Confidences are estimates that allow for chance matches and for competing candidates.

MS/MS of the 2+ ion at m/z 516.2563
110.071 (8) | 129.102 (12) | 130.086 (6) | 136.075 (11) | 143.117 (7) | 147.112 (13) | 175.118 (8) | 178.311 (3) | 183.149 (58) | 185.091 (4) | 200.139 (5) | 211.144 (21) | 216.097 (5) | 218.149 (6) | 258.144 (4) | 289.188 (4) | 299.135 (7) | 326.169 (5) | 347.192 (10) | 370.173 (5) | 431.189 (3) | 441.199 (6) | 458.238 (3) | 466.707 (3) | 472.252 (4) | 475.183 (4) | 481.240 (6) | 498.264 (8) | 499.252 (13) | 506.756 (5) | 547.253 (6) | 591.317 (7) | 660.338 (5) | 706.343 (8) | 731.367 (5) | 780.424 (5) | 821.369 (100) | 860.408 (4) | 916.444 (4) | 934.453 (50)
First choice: PLDDMIAEK
P(correct): 99%
Elemental formula: C44H74N10O16S; Monoisotopic mass: 1030.5005 Da; Precursor error: -2.4 ppm; Share of listed intensity explained: 68%; Cleavages seen: 6 of 8; Order not shown by the fragments: M5-I6, A7-E8
Marked peaks: y1 at 147.112 | y3 at 347.192 | y5 at 591.317 | y6 at 706.343 | y7 at 821.369 | y8 at 934.453 | b2 at 211.144 | b3 at 326.169 | b4 at 441.199 | y1-H2O at 129.102 | y1-NH3 at 130.086 | y2-H2O at 258.144 | y8-H2O at 916.444 | a2 at 183.149 | internal LDDM at 475.183

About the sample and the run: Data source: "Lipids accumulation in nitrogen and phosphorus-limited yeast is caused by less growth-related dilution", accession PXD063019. Species listed for the study: Yarrowia lipolytica and Rhodotorula toruloides. Protein digestion was performed with trypsin. These are HCD spectra.